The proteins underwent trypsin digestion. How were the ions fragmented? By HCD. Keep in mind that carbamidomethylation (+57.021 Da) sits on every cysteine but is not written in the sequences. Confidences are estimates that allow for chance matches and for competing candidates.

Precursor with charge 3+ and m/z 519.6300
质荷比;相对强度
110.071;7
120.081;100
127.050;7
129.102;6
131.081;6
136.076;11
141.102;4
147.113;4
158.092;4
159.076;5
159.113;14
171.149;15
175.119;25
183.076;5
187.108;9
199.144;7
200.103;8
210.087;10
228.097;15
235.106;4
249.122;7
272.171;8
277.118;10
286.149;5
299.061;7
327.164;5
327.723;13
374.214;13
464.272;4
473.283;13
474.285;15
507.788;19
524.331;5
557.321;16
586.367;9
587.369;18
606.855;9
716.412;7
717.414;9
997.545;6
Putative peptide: ASSVVVSGTDIIRPR
Assignment confidence: 99%
Calculated mass: 1555.8682 Da; Mass error: -0.0 ppm; Explained intensity: 30%; Cleavages seen: 8 of 14; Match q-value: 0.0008; Observed mass: 1555.868 Da
Peak labels: a2 (131.08), y1-NH3 (158.09), b2 (159.08), y1 (175.12), b3-H2O (228.10), y2 (272.17), b4-H2O (327.16), y5++ (327.72), y8++ (464.27), y9++ (507.79), y4-NH3 (524.33), y10++ (557.32), y11++ (606.86), y9-NH3 (997.55)